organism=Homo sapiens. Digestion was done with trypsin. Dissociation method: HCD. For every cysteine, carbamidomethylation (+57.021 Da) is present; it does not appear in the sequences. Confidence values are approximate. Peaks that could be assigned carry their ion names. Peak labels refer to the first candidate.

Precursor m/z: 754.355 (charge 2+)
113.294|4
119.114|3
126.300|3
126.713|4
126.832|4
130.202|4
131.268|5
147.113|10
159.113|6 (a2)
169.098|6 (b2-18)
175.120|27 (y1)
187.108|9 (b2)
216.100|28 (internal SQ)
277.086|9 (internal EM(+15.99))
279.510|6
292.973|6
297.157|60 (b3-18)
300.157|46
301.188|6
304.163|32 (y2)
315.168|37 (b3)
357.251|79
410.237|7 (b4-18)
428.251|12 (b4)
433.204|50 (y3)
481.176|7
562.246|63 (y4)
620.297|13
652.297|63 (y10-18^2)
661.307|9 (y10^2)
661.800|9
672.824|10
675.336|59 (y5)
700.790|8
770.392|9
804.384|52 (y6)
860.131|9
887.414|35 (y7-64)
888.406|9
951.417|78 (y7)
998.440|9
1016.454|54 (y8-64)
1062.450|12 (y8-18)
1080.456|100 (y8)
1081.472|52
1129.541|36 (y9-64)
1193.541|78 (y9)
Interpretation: VSQLEM(+15.99)ELEEER
Chance of being right: 0.99
Also possible: n/a
Formula: C61H102N16O26S
Calculated monoisotopic mass: 1506.6872 Da
Matched intensity: 74%
Bonds covered: 10 of 11
From protein: Cingulin-like protein 1 (CGNL1, Q0VF96)
Residues: 1070-1081
Species: Homo sapiens
Observed mass: 1506.695 Da
Residues the ladder does not order: V1-S2